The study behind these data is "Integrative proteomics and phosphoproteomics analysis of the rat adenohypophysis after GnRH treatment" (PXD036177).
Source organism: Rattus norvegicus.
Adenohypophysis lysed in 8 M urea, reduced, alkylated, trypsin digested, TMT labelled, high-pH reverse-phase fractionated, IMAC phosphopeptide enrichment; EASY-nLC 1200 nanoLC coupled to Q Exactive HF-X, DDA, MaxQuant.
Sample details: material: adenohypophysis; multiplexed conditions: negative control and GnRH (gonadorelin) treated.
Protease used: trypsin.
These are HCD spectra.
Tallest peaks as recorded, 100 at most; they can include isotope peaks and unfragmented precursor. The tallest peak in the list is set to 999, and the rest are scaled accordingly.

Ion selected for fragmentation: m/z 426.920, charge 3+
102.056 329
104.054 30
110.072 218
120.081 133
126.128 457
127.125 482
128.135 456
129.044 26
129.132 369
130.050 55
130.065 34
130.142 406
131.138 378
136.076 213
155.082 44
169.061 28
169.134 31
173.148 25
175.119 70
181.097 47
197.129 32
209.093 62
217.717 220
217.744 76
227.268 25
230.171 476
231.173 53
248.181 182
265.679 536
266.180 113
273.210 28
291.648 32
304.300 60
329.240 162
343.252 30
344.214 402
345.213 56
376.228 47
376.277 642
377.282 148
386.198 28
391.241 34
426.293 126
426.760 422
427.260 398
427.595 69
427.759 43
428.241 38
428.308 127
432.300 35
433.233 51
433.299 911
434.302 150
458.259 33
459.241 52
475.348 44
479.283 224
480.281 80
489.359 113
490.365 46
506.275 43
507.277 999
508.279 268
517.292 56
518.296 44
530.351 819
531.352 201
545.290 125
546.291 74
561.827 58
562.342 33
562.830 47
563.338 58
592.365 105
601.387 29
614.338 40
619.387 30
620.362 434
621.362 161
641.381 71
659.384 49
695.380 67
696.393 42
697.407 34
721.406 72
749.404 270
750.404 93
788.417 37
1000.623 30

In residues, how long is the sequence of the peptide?
Length: 7 residues.

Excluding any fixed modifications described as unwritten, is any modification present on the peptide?
Yes, modified as follows: a TMT 6/10/11-plex tag on the N-terminus and a TMT 6/10/11-plex tag on K7.

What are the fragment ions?
| m/z | ion |
|---|---|
| 376.277 | y1 +K(+229.16) |
| 433.299 | y2 +G |
| 530.351 | y3 +P |
| 265.679 | y3(2+) |
| 344.214 | b1 +(+229.16)-N |
| 507.277 | b2 +Y |
| 620.362 | b3 +L |
| 749.404 | b4 +E |
| 641.381 | y4-H2O |
| 479.283 | a2 |
| 592.365 | a3 |
| 721.406 | a4 |
| 155.082 | internal PG |
| 102.056 | imm. E |
| 136.076 | imm. Y |
| 230.171 | cleaved tag |
| 126.128 | tag reporter |
| 127.125 | tag reporter |
| 128.135 | tag reporter |
| 129.132 | tag reporter |
| 130.142 | tag reporter |
| 131.138 | tag reporter |
| 231.173 | cleaved tag iso1 |
| 266.180 | y3(2+) iso1 |
| 377.282 | y1 iso1 |
| 434.302 | y2 iso1 |
| 508.279 | b2 iso1 |
| 531.352 | y3 iso1 |
| 621.362 | b3 iso1 |
| 750.404 | b4 iso1 |

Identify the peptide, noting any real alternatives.
(+229.16)-NYLEPGK(+229.16) (confident)

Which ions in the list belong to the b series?
b1, b2, b3 and b4.

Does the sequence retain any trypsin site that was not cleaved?
Zero.